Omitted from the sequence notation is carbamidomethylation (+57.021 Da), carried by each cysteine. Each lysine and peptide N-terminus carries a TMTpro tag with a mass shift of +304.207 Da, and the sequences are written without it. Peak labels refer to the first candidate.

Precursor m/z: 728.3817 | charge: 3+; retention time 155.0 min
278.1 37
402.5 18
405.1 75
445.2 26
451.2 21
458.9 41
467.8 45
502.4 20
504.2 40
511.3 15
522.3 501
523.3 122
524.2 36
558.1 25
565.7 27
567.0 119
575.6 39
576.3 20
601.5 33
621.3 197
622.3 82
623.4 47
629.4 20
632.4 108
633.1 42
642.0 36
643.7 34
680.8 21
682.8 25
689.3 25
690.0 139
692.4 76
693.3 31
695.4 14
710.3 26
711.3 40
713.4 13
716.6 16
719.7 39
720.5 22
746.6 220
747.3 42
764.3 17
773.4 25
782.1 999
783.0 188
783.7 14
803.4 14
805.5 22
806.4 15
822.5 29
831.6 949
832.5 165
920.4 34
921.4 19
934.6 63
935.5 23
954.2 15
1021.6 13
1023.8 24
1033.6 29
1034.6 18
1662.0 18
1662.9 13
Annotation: y2 278.1 | y4 522.3 | y5 621.3 | y7 805.5 | y8 920.4 | b3 720.5 | b5 934.6 | b6 1021.6 | b8++ 632.4 | b9++ 690.0 | b10++ 746.6 | b11++ 782.1 | b12 1662.0 | b12++ 831.6 | y4-H2O 504.2 | b7-H2O++ 567.0 | b12-H2O++ 822.5 | y4 isotope 523.3 | y5 isotope 622.3 | y7 isotope 806.4 | y8 isotope 921.4 | b5 isotope 935.5 | b12 isotope 1662.9
Proposed peptide: WTQTLSELDLAVPFCV
P(correct): 90%
Modifications: only the fixed ones
Elemental formula: C94[13C]7H156N20[15N]2O29S
Theoretical neutral mass: 2182.1305 Da
Error: -3.3 ppm
Backbone bonds with an ion: 9 of 15
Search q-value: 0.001
Termini: one end was not made by the enzyme

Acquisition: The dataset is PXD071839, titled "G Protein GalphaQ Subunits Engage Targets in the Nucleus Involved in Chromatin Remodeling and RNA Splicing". The sample is from Homo sapiens. Sample details: strain: HEK293A; material: cells; extract: streptavidin pulldown of biotinylated proteins; multiplexed conditions: Galphaq(Q209L)-TurboID, Galphaq(wild type)-TurboID, TurboID-CaaX control. enzyme=trypsin. Instrument and fragmentation method: Orbitrap Fusion, CID. Fragments were measured at unit resolution, so match them within 0.5 m/z.